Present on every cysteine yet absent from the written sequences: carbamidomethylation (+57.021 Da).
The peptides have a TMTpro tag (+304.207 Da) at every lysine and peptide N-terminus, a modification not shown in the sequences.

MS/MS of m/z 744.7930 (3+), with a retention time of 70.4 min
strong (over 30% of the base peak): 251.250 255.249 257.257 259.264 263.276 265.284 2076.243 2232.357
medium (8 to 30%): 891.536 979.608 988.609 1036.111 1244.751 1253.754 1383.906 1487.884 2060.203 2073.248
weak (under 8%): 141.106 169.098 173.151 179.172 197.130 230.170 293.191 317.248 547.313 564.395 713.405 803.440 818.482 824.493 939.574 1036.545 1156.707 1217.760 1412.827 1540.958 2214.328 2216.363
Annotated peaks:
564.395: y2 +LK
988.609: y6
1156.707: y8 +PA
1253.754: y9 +P
547.313: b2 +NQ
979.608: b3 +K
1244.751: b6 +PPA
1412.827: b8 +PA
891.536: b11(2+) +QQL
2232.357: parent
Possible peptides:
* NQKPPAPAQQLK: 90%
Modified residues: only the fixed ones; Molecular formula: C82[13C]21H173N21[15N]6O26; Monoisotopic mass: 2231.3572 Da; Share of listed intensity explained: 18%; Bond coverage: 7 of 11; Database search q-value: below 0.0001; Measured neutral mass: 2231.357 Da

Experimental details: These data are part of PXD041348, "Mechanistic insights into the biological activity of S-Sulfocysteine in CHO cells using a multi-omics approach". The biological material was derived from Cricetulus griseus. Sample conditions: run type: fraction series; strain: CHO-K1 GS; material: cells; extract: tryptic peptides, high pH reversed-phase fraction; fraction: fraction 4. Proteolysis was carried out with trypsin. Recorded on timsTOF Pro.